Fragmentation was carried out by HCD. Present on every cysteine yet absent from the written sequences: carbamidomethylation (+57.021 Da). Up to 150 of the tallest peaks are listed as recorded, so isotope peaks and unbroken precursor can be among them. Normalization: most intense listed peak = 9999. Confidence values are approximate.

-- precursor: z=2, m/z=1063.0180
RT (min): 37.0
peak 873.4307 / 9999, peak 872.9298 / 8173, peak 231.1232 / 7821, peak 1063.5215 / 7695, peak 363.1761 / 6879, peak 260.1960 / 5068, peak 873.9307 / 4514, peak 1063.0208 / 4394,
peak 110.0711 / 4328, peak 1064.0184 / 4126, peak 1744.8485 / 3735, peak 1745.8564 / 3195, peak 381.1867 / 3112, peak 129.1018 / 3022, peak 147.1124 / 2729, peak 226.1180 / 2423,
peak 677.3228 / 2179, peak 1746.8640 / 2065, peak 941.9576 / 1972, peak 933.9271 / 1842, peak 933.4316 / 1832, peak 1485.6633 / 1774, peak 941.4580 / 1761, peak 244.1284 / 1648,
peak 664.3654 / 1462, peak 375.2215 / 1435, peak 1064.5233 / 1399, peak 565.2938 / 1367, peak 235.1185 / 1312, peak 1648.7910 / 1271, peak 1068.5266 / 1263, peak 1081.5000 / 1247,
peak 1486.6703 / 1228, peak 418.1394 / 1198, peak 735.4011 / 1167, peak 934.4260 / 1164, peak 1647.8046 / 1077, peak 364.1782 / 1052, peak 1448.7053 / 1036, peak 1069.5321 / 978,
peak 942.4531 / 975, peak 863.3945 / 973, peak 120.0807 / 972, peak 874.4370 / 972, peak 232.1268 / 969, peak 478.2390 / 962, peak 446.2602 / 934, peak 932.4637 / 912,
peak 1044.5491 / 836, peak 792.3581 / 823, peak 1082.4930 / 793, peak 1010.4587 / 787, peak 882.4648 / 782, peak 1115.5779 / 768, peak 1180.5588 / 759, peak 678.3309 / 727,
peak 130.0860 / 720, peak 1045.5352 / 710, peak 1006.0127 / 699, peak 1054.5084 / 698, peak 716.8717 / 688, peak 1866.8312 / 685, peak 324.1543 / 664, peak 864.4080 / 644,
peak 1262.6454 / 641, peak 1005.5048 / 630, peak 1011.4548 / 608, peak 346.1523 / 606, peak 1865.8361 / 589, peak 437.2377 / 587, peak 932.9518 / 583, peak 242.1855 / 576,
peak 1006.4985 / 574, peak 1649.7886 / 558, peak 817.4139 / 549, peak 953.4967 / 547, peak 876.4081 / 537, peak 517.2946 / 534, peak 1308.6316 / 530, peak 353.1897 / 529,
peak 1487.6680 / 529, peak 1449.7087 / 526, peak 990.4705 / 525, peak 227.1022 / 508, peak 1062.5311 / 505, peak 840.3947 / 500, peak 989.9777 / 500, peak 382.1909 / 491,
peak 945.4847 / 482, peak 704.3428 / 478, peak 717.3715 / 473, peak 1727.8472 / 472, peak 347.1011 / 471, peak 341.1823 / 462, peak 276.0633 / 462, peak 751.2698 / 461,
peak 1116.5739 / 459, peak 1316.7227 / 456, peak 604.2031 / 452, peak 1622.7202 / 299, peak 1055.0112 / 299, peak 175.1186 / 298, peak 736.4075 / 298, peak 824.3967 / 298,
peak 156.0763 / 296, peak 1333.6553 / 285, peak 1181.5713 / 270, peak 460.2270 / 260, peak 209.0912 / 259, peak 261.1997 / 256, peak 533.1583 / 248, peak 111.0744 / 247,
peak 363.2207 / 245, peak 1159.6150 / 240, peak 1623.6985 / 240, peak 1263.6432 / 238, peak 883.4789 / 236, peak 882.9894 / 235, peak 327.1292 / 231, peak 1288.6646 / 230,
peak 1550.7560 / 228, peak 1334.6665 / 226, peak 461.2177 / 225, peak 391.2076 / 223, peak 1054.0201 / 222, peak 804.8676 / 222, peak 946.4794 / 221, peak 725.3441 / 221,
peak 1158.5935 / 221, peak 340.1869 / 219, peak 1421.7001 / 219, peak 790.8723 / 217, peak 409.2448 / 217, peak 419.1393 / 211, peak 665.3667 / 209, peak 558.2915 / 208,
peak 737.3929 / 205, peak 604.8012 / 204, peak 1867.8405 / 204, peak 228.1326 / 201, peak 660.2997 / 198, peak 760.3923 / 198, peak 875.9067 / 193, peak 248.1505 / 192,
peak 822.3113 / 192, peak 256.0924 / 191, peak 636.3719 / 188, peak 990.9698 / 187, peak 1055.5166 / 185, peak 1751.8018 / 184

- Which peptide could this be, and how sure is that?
  DKHPPELQVAFADCAADIK
Assignment confidence: 0.99

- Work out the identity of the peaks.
  immonium H (110.0711), immonium H M+1 (111.0744), immonium F (120.0807), y1-H2O (129.1018), y1-NH3 (130.0860), y1 (147.1124), b2-H2O (226.1180), b2-NH3 (227.1022), int. QV (228.1326), int. HP (235.1185), y2-H2O (242.1855), b2 (244.1284), y2 (260.1960), y2 M+1 (261.1997), int. DC (276.0633), int. PPE (324.1543), int. PEL (340.1869), int. ADC (347.1011), a3 (353.1897), b3-H2O (363.1761), b3-H2O M+1 (364.1782), y3 (375.2215), b3 (381.1867), b3 M+1 (382.1909), int. ADCA (418.1394), int. ADCA M+1 (419.1393), int. PPEL (437.2377), y4 (446.2602), b4-H2O (460.2270), b4-NH3 (461.2177), b4 (478.2390), y5 (517.2946), b10++ (558.2915), int. PPELQ (565.2938), y6-NH3 (660.2997), int. PPELQV (664.3654), int. PPELQV M+1 (665.3667), y6 (677.3228), y6 M+1 (678.3309), b6 (704.3428), y7 (792.3581), b14++ (804.8676), b7 (817.4139), y15++ (824.3967), b15++ (840.3947), y8 (863.3945), y16++ (872.9298), y16++ M+1 (873.4307), y16++ M+2 (873.9307), y16++ M+3 (874.4370), b16++ (875.9067), y17-H2O++ (932.4637), y17-NH3++ (932.9518), b17++ (933.4316), b17++ M+1 (933.9271), b17++ M+2 (934.4260), y17++ (941.4580), y17++ M+1 (941.9576), y17++ M+2 (942.4531), b8 (945.4847), b18++ (989.9777), b18++ M+1 (990.4705), b18++ M+2 (990.9698), y18++ (1005.5048), y18++ M+1 (1006.0127), y9 (1010.4587), y9 M+1 (1011.4548), b9 (1044.5491), p-H2O++ (1054.0201), p-NH3++ (1054.5084), p-NH3++ M+1 (1055.0112), p-NH3++ M+2 (1055.5166), p++ (1063.0208), p++ M+1 (1063.5215), p++ M+2 (1064.0184), p++ M+3 (1064.5233), y10 (1081.5000), b10 (1115.5779), b10 M+1 (1116.5739), y11 (1180.5588), y11 M+1 (1181.5713), b11 (1262.6454), b11 M+1 (1263.6432), y12 (1308.6316), y13 (1421.7001), b13 (1448.7053), b13 M+1 (1449.7087), y14 (1550.7560), y15 (1647.8046), y16-NH3 (1727.8472), y16 (1744.8485), y16 M+1 (1745.8564), y16 M+2 (1746.8640), b17 (1865.8361), b17 M+1 (1866.8312), b17 M+2 (1867.8405)